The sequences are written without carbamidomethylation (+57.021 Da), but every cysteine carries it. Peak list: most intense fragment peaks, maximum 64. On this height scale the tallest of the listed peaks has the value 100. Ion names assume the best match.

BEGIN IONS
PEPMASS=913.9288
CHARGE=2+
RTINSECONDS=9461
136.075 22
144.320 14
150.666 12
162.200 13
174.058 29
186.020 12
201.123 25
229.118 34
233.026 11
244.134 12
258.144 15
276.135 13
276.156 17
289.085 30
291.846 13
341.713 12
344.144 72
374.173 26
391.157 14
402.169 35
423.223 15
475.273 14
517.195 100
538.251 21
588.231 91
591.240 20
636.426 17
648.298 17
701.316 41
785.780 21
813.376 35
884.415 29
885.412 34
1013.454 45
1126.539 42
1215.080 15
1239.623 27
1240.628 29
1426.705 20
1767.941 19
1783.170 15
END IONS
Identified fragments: 276.156 y2 +EK | 423.223 y3 +F | 538.251 y4 +D | 813.376 y6 +FQ | 884.415 y7 +A | 1013.454 y8 +E | 1126.539 y9 +L | 1239.623 y10 +L | 174.058 b1 +(ac)-M | 289.085 b2 +D | 402.169 b3 +I | 517.195 b4 +D | 588.231 b5 +A | 701.316 b6 +L | 258.144 y2-H2O | 648.298 y5-H2O | 374.173 a3 | 201.123 DI-CO internal | 229.118 DI internal | 276.135 FQ internal | 344.144 DID internal | 391.157 FQD internal | 1240.628 y10 iso1
Peptide call: (ac)-MDIDALLEAFQDFEK
Probability correct: 99%
Other contenders: n/a
Modifications: acetylation on the N-terminus; Elemental formula: C82H123N17O28S; Theoretical neutral mass: 1825.8444 Da; Precursor error: -0.7 ppm; Intensity explained: 73%; Protein: Protein phosphatase 4, regulatory subunit 2a (LOC115585142, A0A671U4F3); Protein positions: 1-15; Taxon: Sparus aurata; Residues the ladder does not order: F10-Q11, E14-K15

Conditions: The specimen is from Sparus aurata. The sample: material: skin mucus; treatment: hypoxia. The digestion used trypsin. Spectra from Q Exactive.